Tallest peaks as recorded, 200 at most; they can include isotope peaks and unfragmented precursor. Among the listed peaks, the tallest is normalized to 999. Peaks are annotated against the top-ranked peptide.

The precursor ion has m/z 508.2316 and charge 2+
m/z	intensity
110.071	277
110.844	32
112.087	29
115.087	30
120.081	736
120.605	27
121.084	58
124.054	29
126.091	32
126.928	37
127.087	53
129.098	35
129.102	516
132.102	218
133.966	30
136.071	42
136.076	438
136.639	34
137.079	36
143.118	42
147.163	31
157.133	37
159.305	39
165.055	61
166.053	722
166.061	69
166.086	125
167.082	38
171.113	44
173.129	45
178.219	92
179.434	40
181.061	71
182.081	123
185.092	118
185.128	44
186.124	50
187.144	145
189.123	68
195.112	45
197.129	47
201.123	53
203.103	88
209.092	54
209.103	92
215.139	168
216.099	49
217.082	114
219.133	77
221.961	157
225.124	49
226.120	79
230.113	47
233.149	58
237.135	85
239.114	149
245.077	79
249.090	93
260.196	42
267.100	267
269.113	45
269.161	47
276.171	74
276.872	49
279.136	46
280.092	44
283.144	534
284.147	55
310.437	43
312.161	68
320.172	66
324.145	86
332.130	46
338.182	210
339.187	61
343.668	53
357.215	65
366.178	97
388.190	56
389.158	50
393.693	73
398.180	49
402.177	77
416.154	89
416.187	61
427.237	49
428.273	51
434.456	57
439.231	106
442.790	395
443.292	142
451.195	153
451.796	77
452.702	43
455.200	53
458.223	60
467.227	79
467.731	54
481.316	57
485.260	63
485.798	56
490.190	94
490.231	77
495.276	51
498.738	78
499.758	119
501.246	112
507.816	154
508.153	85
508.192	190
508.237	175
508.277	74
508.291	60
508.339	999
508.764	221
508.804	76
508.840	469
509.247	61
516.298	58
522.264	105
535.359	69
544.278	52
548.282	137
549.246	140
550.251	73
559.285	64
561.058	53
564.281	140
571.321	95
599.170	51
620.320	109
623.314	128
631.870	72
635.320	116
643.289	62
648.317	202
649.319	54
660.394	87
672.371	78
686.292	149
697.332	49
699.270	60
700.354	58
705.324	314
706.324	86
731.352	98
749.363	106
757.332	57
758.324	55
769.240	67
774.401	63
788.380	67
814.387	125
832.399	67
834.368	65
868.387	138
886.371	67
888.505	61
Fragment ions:
- 166.05: y(1)
- 267.10: y(2)
- 705.32: y(6)
- 868.39: y(7)
- 549.25: b(4)
- 648.32: b(5)
- 749.36: b(6)
- 203.10: y(2)-64
- 249.09: y(2)-18
- 731.35: b(6)-18
- 366.18: b(6)-18^2
- 832.40: b(7)-18
- 283.14: a(2)
- 620.32: a(5)
- 320.17: internal-THV-18
- 338.18: internal-THV
- 402.18: internal-YTH
- 439.23: internal-THVT
- 501.25: internal-YTHV
- 110.07: imm(H)
- 120.08: imm(F)
- 136.08: imm(Y)
- 121.08: imm(F) M+1
- 137.08: imm(Y) M+1
- 284.15: a(2) M+1
- 339.19: internal-THV M+1
- 550.25: b(4) M+1
- 649.32: b(5) M+1
- 706.32: y(6) M+1
Peptide: FYTHVTTM(+15.99)
Confidence: 0.99
Also possible: nothing close
Modifications: oxidation on M8
Molecular formula: C46H66N10O14S
Precursor mass error: +0.6 ppm
Intensity explained: 32%
Cleavages seen: 6 of 7
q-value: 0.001
Source protein: Large neutral amino acids transporter small subunit 3 (SLC43A1, O75387)
Organism: Homo sapiens
Observed mass: 1014.449 Da
Order taken from the database: T3-H4

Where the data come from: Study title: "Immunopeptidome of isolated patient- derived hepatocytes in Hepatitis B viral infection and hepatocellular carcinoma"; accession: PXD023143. Sample from Homo sapiens. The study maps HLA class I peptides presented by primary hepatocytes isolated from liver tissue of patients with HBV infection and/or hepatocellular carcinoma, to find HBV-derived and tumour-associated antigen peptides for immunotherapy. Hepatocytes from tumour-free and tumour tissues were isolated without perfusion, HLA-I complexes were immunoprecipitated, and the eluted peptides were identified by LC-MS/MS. Experimental condition: extract: HLA-I bound peptides (immunoprecipitation). A protease was not used on the sample before the peptides were measured. Mass spectrometer: Orbitrap Fusion Lumos. Fragmentation method: HCD.